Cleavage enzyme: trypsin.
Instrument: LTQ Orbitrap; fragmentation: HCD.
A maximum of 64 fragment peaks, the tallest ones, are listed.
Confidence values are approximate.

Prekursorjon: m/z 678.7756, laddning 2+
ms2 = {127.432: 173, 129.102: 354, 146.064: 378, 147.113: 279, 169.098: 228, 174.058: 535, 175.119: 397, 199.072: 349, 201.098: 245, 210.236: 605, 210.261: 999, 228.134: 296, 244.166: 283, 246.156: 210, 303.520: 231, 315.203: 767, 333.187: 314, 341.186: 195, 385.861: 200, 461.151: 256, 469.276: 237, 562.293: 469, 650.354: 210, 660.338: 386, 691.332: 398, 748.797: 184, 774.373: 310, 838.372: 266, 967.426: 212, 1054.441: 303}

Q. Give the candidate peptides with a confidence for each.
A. [+42.0106]-MESEM[+15.9949]ETQSAR
Probability correct: 99%
Other contenders: -

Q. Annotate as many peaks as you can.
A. 175.119 = y1; 246.156 = y2; 333.187 = y3; 562.293 = y5; 691.332 = y6; 838.372 = y7; 967.426 = y8; 1054.441 = y9; 174.058 = b1; 774.373 = y7-CH4SO; 146.064 = a1

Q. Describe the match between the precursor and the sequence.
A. The m/z should be 678.7739 in theory, so the error is +2.4 ppm.

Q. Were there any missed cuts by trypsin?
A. No.